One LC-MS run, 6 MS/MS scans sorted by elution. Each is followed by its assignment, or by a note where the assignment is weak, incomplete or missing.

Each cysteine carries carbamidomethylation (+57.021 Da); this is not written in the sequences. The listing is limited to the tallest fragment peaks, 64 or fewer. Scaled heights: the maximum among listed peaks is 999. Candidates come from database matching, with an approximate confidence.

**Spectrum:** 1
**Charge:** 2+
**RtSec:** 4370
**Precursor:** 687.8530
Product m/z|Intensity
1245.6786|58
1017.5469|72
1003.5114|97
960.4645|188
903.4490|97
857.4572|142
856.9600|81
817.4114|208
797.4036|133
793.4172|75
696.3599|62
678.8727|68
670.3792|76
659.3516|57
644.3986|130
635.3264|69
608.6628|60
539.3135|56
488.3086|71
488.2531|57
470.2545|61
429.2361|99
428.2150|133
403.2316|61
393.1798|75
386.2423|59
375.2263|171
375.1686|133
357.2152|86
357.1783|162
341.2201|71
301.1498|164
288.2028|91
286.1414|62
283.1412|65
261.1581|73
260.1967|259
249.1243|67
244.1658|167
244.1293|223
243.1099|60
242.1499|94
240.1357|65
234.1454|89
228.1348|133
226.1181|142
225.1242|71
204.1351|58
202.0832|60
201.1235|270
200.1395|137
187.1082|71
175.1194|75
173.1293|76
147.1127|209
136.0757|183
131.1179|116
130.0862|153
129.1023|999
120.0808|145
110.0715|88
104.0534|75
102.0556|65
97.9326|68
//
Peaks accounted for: 129.1023 = y1-H2O | 147.1127 = y1 | 960.4645 = y8 | 136.0757 = Imm-Y | 301.1498 = b3 | 130.0862 = y1-NH3 | 797.4036 = y7 | 234.1454 = y2 | 187.1082 = b2 | 283.1412 = b3-H2O | 696.3599 = y6
Peptide matches:
1. VSNLYTYDAISK via the M+1 peak	0.99
Molecular formula: C62H96N14O21 | Explained intensity: 30%

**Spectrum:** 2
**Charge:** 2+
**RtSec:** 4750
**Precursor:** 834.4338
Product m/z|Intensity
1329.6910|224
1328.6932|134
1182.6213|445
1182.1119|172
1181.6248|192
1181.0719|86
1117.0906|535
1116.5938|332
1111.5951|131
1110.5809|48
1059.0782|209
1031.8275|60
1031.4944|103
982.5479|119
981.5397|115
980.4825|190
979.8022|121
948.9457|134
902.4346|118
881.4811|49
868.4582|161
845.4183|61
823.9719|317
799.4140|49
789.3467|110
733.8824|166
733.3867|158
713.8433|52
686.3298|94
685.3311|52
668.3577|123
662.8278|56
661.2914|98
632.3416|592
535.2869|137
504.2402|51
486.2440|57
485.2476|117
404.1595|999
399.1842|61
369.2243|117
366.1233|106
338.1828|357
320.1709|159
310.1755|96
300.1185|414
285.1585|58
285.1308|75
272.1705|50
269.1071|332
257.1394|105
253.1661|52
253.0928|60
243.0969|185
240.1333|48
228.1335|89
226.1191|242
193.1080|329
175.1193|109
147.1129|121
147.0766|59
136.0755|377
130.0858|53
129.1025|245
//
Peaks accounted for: 1182.6213 = y11 M+1 | 338.1828 = b3 | 1329.6910 = y12 M+1 | 1181.6248 = y11 | 733.8824 = y13++ M+1 | 868.4582 = y8 | 320.1709 = b3-H2O | 733.3867 = y13++ | 1328.6932 = y12 | 668.3577 = y6 | 982.5479 = y9 M+1 | 369.2243 = y3 | 485.2476 = b4 | 981.5397 = y9 | 175.1193 = y1 | 686.3298 = b6 M+1 | 685.3311 = b6 | 272.1705 = y2 | 1110.5809 = y10
Peptide matches:
1. SIHFAEISLGNQPPR via the M+2 peak	0.90
Molecular formula: C74H116N22O22 | Explained intensity: 27%

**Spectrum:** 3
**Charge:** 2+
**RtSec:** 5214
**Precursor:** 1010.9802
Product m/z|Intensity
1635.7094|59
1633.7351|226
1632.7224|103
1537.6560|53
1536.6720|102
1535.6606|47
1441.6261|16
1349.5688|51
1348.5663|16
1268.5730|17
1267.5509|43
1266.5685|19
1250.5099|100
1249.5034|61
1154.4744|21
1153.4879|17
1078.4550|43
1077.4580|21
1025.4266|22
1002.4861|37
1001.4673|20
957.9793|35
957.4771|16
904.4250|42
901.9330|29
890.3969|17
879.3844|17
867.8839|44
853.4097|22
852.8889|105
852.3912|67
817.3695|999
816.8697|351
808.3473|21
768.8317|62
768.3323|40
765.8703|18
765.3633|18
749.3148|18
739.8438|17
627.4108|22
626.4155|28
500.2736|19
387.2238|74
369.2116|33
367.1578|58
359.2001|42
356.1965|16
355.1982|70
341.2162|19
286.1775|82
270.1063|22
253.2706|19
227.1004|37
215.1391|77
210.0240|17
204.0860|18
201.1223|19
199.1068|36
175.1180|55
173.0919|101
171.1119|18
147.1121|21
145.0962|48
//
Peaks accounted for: 817.3695 = y14++ M+1 | 816.8697 = y14++ | 1633.7351 = y14 M+1 | 1632.7224 = y14 | 1536.6720 = y13 M+1 | 173.0919 = b2 | 286.1775 = b3 | 387.2238 = b4 | 768.8317 = y13++ M+1 | 367.1578 = internal PPGD | 175.1180 = y1 | 145.0962 = a2 | 1535.6606 = y13 | 359.2001 = y3 | 768.3323 = y13++ | 369.2116 = b4-H2O | 270.1063 = internal PGD | 1025.4266 = y8 | 808.3473 = y14-NH3++ | 1001.4673 = precursor-NH3++ | 1266.5685 = y10 | 749.3148 = y6 | 1153.4879 = y9
Peptide matches:
1. TALTPPGDIQFEECTPSR via the M+2 peak	0.99
Molecular formula: C86H135N23O31S | Explained intensity: 64% | Source protein: Uncharacterized protein (NEMVEDRAFT_v1g241700, A7RZ48) | Location: 272-289

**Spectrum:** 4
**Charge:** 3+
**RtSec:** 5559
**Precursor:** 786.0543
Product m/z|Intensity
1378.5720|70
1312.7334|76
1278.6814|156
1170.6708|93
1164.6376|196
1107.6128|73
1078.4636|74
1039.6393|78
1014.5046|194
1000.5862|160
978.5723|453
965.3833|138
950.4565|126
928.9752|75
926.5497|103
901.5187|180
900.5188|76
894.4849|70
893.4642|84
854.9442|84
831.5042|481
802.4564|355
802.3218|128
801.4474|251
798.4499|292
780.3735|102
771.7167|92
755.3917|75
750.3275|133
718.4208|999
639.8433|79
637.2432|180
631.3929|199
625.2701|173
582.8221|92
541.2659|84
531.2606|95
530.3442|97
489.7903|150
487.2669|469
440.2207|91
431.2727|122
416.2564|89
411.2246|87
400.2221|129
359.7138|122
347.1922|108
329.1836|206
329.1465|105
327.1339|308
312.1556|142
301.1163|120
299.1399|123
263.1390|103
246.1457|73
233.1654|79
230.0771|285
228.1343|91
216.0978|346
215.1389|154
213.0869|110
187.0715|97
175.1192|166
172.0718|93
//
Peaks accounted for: 718.4208 = y6 | 831.5042 = y7 | 978.5723 = y8 | 230.0771 = b2 | 329.1836 = internal TVQ | 631.3929 = y5 | 1164.6376 = y10 | 1014.5046 = y17++ | 625.2701 = b11++ | 175.1192 = y1 | 1278.6814 = y11 | 489.7903 = y8++ | 965.3833 = b8 | 802.3218 = b7 | 950.4565 = y16++ | 431.2727 = y3 | 359.7138 = y6++ | 301.1163 = internal NGE | 329.1465 = b3 | 780.3735 = precursor-NH3+++ | 187.0715 = internal GE | 530.3442 = y4 | 172.0718 = internal NG | 582.8221 = y10++ | 228.1343 = internal LN | 416.2564 = y7++ | 639.8433 = y11++ | 1078.4636 = b9 | 1107.6128 = y9 | 1378.5720 = b12
Peptide matches:
1. (+43.01)-DAVKDDDYLNGEFISTVQKR	0.85
2. other	0.15
Molecular formula: C101H158N28O37 | Explained intensity: 52% | Source protein: Malate dehydrogenase, cytoplasmic (NEMVEDRAFT_v1g185681, A7S4V3) | Location: 211-230

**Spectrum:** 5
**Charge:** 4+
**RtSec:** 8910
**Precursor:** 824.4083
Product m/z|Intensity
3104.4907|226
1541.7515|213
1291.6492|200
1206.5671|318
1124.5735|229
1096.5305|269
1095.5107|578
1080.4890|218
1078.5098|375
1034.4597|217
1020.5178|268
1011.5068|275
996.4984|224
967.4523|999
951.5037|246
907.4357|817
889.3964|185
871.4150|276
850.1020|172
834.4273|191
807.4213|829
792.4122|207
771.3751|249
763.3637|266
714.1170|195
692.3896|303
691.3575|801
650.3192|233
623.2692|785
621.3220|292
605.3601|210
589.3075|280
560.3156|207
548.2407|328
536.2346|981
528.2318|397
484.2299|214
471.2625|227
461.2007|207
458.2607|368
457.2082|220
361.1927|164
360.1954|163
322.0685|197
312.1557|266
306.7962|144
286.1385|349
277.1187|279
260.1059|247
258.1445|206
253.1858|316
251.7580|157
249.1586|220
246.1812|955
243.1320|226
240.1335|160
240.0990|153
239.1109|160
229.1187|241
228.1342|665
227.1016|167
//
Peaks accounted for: 967.4523 = y8 | 246.1812 = y2 | 807.4213 = y7 | 228.1342 = b2 | 1095.5107 = y9 | 528.2318 = internal PVDTD | 458.2607 = internal KEIS | 692.3896 = y6 | 312.1557 = internal PVD | 996.4984 = b9 | 484.2299 = y8++ | 605.3601 = y5
Peptide matches:
1. QVPVDTDLQEIIKEISMMQQCDSPYVVK via the M+1 peak	0.90
Molecular formula: C142H233N35O48S3 | Explained intensity: 30% | Source protein: non-specific serine/threonine protein kinase (NEMVEDRAFT_v1g241948, A7S0A9) | Location: 54-81

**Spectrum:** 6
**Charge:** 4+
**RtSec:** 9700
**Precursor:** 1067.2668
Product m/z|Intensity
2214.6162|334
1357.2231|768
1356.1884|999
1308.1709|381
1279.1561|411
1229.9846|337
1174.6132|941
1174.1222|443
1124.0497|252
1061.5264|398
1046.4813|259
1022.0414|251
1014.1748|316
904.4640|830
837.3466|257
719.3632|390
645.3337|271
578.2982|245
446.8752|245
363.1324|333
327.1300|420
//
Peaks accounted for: 1356.1884 = y24++ | 1174.6132 = y10 | 904.4640 = y24+++ | 327.1300 = internal PDN | 1279.1561 = y22++ | 1061.5264 = y9 | 719.3632 = b6
Peptide matches:
1. SHTFFVANYCPDNPGPNVNTELQIFNILHFALSMAER via the M+2 peak	0.50
2. other	0.50

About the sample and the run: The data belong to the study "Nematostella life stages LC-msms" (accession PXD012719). Sample organism: Nematostella vectensis. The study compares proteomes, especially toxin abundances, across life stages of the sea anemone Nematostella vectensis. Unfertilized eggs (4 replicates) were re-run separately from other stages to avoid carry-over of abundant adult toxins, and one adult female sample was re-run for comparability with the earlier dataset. Digestion was done with trypsin. Spectra were acquired by HCD fragmentation; the instrument was Q Exactive.